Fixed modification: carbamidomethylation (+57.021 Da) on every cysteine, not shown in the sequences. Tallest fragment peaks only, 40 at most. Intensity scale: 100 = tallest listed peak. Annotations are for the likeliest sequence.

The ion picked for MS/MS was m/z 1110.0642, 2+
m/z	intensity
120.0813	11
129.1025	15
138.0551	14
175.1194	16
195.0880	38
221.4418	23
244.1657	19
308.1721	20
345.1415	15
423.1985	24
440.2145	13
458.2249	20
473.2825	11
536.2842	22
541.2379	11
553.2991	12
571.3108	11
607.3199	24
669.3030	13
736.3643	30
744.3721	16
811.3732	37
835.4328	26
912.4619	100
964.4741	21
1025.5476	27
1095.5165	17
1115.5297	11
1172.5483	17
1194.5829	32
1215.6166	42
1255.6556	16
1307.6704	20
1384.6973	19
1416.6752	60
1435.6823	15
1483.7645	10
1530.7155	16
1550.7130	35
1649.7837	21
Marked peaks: 912.4619 -> y(10), 195.0880 -> b(2), 1194.5829 -> b(11), 736.3643 -> b(7), 1025.5476 -> y(11), 835.4328 -> b(8), 607.3199 -> b(6), 423.1985 -> b(4), 536.2842 -> b(5), 964.4741 -> b(9), 1307.6704 -> b(12), 308.1721 -> b(3), 244.1657 -> y(2), 1384.6973 -> y(14), 1095.5165 -> b(10), 1255.6556 -> y(13), 744.3721 -> y(8), 129.1025 -> y(1)-H2O, 1483.7645 -> y(15)
Sequences that fit:
- GHIDLAEVEMVIPAGPSMGAPK, 99%
Mods: none | Calculated monoisotopic mass: 2218.1126 Da | Error: +0.6 ppm | Intensity explained: 54% | Backbone bonds with an ion: 13 of 21 | Protein: Myotubularin-related protein 13 (SBF2, Q86WG5) | Location: 1787-1808 | Measured neutral mass: 2218.114 Da | Stretches of unproven order: G1-H2, P13-A14, G15-A20, P21-K22

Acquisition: The sample was prepared from Homo sapiens. Peptides were generated by digestion with trypsin. The fragmentation method was HCD.